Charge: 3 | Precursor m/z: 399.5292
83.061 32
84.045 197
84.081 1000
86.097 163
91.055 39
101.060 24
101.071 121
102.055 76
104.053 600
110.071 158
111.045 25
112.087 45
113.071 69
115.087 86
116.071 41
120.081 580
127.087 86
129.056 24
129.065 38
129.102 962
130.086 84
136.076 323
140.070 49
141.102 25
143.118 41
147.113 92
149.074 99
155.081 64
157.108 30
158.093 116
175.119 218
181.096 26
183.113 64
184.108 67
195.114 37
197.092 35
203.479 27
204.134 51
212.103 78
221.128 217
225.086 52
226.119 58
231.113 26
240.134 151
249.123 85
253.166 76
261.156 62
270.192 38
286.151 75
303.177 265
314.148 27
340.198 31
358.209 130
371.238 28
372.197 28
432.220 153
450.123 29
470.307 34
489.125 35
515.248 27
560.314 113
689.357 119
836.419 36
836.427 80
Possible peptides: {"MQTFEKEQR": "confident, 99%"}
Modified residues: none
Molecular formula: C50H81N15O17S
Mass error: +0.2 ppm
Explained intensity: 49%
Backbone bonds with an ion: 6 of 8
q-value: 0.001
From protein: Chromosome partition protein Smc (smc, A0A0B6AWR4)
Position in protein: 407-415
Order not fixed by the main ion series: M1-T3
Fragment assignments:
ion	m/z
imm(K-NH3)	84.08
imm(M)	104.05
imm(F)	120.08
y2	303.18
y1	175.12
imm(E-H2O)	84.05
y3	432.22
imm(Q)	101.07
y5	689.36
y1-NH3	158.09
y4	560.31
y6	836.43
imm(E)	102.06
y2-NH3	286.15
imm(R-NH3)	112.09
y1-H2O	157.11
EKEQ internal	515.25

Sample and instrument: Material from Priestia megaterium NBRC 15308 = ATCC 14581 was analysed. Sample conditions: strain: NBRC 15308 (ATCC 14581). The proteins underwent trypsin digestion. Note that the instrument was Q Exactive.